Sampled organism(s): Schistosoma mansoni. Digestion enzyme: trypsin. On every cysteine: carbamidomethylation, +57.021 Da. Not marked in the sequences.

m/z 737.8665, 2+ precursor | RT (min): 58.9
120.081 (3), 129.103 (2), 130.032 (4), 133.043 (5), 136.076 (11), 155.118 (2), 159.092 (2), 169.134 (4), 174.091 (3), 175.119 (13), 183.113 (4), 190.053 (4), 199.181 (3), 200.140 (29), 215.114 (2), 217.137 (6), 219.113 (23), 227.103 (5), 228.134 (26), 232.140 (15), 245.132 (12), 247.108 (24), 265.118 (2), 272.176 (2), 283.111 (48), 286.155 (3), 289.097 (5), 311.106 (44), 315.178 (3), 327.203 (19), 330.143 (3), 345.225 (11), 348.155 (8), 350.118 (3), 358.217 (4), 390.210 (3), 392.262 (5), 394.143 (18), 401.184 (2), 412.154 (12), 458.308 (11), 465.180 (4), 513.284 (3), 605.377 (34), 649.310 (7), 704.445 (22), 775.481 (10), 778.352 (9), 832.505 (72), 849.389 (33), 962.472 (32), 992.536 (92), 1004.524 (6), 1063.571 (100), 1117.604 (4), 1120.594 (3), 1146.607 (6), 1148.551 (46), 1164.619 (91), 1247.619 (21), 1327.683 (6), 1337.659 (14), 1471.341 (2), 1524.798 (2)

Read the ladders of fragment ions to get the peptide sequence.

The precursor m/z of 737.8665 at charge 2+ translates to a neutral mass of 1473.718 Da.

y series (read from the C-terminus; start 19.018, water plus a proton):
y1 175.119: +156.101 = R
y2 232.140: +57.021 = G
y3 345.225: +113.085 = L/I
y4 458.308: +113.083 = L/I
y5 605.377: +147.069 = F
y6 704.445: +99.068 = V
y7 775.481: +71.036 = A
y8 832.505: +57.024 = G
y9 992.536: +160.031 = C(+57.02)
y10 1063.571: +71.035 = A
y11 1164.619: +101.048 = T
y12 1327.683: +163.064 = Y
From the last y ion to the intact peptide (MH+): 147.04 = M(+15.99)

b series, reading in from the N-terminus, initial value a proton (1.007):
b2 311.106: +310.099 = a mass that would fit M(+15.99) + Y
b3 412.154: +101.048 = T

The peptide comes out as M[+15.9949]YTACGAVFLLGR, calculated mass 1473.711 Da. The masses do not tell L from I, so that choice is not read from the ladders.

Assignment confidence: 99%
Annotation: 120.081 [imm. F]; 133.043 [imm. C(cam)]; 136.076 [imm. Y]; 175.119 [y1]; 215.114 [y2-NH3]; 228.134 [internal-GAV]; 232.140 [y2]; 247.108 [b2-CH4SO]; 265.118 [internal-YT]; 283.111 [a2]; 289.097 [internal-ACG]; 311.106 [b2]; 345.225 [y3]; 348.155 [b3-CH4SO]; 394.143 [b3-H2O]; 412.154 [b3]; 458.308 [y4]; 465.180 [b4-H2O]; 605.377 [y5]; 704.445 [y6]; 775.481 [y7]; 832.505 [y8]; 992.536 [y9]; 1063.571 [y10]; 1146.607 [y11-H2O]; 1164.619 [y11]; 1327.683 [y12]